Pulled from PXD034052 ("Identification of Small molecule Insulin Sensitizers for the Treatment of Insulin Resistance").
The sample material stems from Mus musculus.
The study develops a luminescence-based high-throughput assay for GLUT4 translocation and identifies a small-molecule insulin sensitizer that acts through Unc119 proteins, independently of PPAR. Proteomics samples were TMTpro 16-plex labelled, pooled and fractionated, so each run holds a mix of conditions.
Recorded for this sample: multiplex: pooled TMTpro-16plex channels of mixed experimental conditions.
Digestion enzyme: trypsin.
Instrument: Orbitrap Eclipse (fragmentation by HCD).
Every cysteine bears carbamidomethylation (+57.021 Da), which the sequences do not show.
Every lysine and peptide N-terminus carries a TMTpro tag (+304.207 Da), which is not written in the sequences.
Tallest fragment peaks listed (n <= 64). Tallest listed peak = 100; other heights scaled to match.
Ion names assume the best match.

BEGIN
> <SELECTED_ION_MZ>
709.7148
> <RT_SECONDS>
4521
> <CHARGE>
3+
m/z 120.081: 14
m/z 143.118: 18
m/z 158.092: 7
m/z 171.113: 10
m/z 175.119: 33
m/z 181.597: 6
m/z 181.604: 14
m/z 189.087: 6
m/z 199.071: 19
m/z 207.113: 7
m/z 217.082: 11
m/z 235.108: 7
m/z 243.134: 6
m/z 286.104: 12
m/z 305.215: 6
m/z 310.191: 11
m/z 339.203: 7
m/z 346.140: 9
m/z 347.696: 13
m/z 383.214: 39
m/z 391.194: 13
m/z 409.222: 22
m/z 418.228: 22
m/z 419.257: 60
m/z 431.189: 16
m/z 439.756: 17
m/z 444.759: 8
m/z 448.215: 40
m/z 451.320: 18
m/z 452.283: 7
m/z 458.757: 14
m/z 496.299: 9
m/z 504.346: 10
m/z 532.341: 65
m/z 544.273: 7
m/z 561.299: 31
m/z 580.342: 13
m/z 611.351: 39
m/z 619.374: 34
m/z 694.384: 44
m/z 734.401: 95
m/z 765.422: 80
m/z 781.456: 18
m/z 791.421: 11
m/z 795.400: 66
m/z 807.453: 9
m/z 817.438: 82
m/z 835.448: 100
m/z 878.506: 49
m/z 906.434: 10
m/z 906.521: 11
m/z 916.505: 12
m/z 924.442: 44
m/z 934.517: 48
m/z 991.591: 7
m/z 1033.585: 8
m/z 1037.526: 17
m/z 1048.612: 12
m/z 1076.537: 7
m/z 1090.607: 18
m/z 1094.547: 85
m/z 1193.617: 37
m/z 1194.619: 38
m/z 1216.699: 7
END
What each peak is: 175.119 y1 +R; 391.194 y3 +SE; 448.215 y4 +G; 561.299 y5 +I; 795.400 y7 +SF; 924.442 y8 +E; 1037.526 y9 +L; 1094.547 y10 +G; 1193.617 y11 +V; 419.257 b1 +N; 532.341 b2 +L; 619.374 b3 +S; 734.401 b4 +D; 835.448 b5 +T; 934.517 b6 +V; 1033.585 b7 +V; 1090.607 b8 +G; 158.092 y1-NH3; 431.189 y4-NH3; 544.273 y5-NH3; 906.434 y8-H2O; 1076.537 y10-H2O; 817.438 b5-H2O; 916.505 b6-H2O; 504.346 a2; 807.453 a5; 906.521 a6; 143.118 GL-CO internal; 171.113 GL internal; 189.087 DT-CO internal; 199.071 DT-H2O internal; 207.113 SF-CO internal; 217.082 DT internal; 235.108 SF internal; 243.134 LE internal; 120.081 imm. F; 305.215 whole tag; 1194.619 y11 isotope
Interpretation: NLSDTVVGLESFIGSER
Match confidence: very strong, 99%
Mods: only the fixed ones
Monoisotopic mass: 2126.1180 Da
Error: +2.1 ppm
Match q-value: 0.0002
Taxon: Mus musculus
Precursor neutral mass: 2126.123 Da